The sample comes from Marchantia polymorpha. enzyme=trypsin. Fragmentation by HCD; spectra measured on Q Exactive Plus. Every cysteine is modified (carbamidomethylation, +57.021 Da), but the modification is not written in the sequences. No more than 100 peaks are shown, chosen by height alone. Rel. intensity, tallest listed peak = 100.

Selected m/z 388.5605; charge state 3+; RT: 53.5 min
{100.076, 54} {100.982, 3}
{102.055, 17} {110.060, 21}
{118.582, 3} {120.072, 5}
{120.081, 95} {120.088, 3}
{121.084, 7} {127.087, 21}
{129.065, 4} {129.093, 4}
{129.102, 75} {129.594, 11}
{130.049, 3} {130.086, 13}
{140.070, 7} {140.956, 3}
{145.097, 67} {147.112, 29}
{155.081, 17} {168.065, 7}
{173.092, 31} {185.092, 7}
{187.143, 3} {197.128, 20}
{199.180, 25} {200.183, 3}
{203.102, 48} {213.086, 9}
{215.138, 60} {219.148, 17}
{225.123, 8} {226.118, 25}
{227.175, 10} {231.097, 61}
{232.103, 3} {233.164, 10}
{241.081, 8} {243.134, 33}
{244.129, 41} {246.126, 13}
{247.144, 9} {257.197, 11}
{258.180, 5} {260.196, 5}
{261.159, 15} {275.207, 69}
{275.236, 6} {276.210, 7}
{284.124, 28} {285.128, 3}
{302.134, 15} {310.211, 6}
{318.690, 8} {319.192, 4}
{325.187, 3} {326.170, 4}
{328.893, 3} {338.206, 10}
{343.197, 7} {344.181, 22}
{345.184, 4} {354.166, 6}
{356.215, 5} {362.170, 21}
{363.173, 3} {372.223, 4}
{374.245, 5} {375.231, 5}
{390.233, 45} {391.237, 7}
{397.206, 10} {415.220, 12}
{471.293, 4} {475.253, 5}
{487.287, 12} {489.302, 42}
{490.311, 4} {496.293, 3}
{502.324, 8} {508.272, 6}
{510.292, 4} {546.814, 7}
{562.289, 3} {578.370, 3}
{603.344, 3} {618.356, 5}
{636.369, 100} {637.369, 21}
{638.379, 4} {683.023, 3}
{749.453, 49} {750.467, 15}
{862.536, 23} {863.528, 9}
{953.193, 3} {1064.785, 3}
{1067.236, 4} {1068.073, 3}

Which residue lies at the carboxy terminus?
Lysine, symbol K.

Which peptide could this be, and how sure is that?
ATELIFVDKK 0.99

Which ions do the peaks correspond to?
636.369 is y5, 120.081 is F immonium, 129.102 is y1-H2O, 275.207 is y2, 145.097 is a2, 231.097 is int. TE, 215.138 is int. EL-CO, 749.453 is y6, 203.102 is int. TE-CO, 390.233 is y3, 489.302 is y4, 244.129 is int. DK, 243.134 is int. EL, 173.092 is b2, 147.112 is y1, 284.124 is b3-H2O, 199.180 is int. LI-CO, 862.536 is y7, 344.181 is int. TEL, 362.170 is int. FVD, 637.369 is y5 iso1, 102.055 is E immonium, 219.148 is int. FV-CO, 155.081 is b2-H2O, 302.134 is b3, 261.159 is int. IF, 130.086 is y1-NH3, 415.220 is b4, 487.287 is y8-H2O²⁺, 257.197 is y2-H2O, 129.594 is y2-NH3²⁺, 233.164 is int. IF-CO, 227.175 is int. LI, 338.206 is int. ELI-H2O, 397.206 is b4-H2O, 213.086 is int. TE-H2O, 247.144 is int. FV, 318.690 is y5²⁺, 225.123 is int. EL-H2O, 343.197 is int. VDK, 276.210 is y2 iso1, 121.084 is F immonium iso1, 391.237 is y3 iso1, 546.814 is y9²⁺, 374.245 is int. LIF, 356.215 is int. ELI, 475.253 is int. IFVD, 375.231 is y6²⁺, 618.356 is y5-H2O, 258.180 is y2-NH3, 471.293 is y4-H2O, 345.184 is int. TEL iso1, 326.170 is int. TEL-H2O, 510.292 is b5-H2O, 372.223 is y3-H2O, 319.192 is y5²⁺ iso1, 638.379 is y5 iso2, 363.173 is int. FVD iso1, 200.183 is int. LI-CO iso1, 285.128 is b3-H2O iso1, 496.293 is y8²⁺, 232.103 is int. TE iso1

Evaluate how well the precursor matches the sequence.
The deviation from the calculated m/z of 388.5605 is -0.1 ppm.

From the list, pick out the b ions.
b2, b3 and b4.